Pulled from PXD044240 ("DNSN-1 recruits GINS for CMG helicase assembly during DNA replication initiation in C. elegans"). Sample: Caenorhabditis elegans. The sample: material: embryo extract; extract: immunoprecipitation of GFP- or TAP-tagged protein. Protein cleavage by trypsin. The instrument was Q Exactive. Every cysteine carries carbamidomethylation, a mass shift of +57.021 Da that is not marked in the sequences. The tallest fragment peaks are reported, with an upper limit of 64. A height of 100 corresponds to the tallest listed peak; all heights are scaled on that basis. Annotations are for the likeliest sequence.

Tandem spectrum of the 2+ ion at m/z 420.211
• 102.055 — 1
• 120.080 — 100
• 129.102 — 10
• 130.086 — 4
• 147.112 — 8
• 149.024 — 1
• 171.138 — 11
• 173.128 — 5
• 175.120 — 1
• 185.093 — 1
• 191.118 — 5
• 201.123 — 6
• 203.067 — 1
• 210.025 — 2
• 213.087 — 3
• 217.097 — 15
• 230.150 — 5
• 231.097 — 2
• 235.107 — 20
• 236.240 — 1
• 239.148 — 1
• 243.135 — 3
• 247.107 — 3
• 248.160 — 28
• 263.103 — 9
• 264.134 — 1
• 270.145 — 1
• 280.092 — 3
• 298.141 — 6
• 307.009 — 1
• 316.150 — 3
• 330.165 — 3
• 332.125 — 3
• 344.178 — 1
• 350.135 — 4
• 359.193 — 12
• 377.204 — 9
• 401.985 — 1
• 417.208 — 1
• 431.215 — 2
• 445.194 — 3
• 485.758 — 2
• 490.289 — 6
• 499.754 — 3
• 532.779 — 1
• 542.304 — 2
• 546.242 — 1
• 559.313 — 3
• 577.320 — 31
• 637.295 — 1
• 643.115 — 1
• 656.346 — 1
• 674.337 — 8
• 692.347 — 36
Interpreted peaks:
m/z 120.080: F immonium
m/z 692.347: y6
m/z 577.320: y5
m/z 248.160: y2
m/z 235.107: a2
m/z 359.193: y3-H2O
m/z 129.102: y1-H2O
m/z 263.103: b2
m/z 377.204: y3
m/z 674.337: y6-H2O
m/z 147.112: y1
m/z 298.141: internal-DSL-H2O
m/z 201.123: internal-SL
m/z 490.289: y4
m/z 230.150: y2-H2O
m/z 173.128: internal-SL-CO
m/z 130.086: y1-NH3
m/z 350.135: b3
m/z 330.165: internal-SLE
m/z 445.194: internal-DSLE
m/z 316.150: internal-DSL
m/z 243.135: internal-LE
m/z 559.313: y5-H2O
m/z 213.087: internal-ET-H2O
m/z 332.125: b3-H2O
m/z 431.215: internal-SLET
m/z 231.097: internal-ET
m/z 203.067: internal-DS
m/z 102.055: E immonium
Interpretation: FDSLETK, probability 99%
Bonds covered: 6 of 6
Protein's organism: Caenorhabditis elegans
Measured neutral mass: 838.407 Da
Residues the ladder does not order: none